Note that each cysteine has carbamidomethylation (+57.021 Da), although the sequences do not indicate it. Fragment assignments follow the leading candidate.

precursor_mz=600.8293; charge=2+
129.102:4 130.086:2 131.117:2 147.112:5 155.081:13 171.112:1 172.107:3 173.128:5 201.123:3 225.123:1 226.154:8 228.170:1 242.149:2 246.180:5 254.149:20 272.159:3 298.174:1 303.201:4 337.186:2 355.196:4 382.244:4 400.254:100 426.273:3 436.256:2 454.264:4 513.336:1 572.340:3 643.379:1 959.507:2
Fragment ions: y1 = 147.112, y5 = 572.340, y6 = 643.379, y9 = 959.507, b2 = 242.149, y1-H2O = 129.102, y1-NH3 = 130.086, b2-NH3 = 225.123
ID: LQSTQAPSLQK [90%]
Error: -5.8 ppm | Matched intensity: 10% | Bond coverage: 4 of 10 | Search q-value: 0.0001 | Source protein: Sorting nexin-13 (Snx13, Q6PHS6) | Protein positions: 946-956 | Organism: Mus musculus | Precursor neutral mass: 1199.644 Da

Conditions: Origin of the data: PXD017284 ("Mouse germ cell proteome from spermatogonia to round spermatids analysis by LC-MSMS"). The sample derives from Mus musculus. Recorded for this sample: material: male germ cells; fraction: fraction 3. Proteins were digested with trypsin. Instrument = Q Exactive HF; fragmentation = HCD.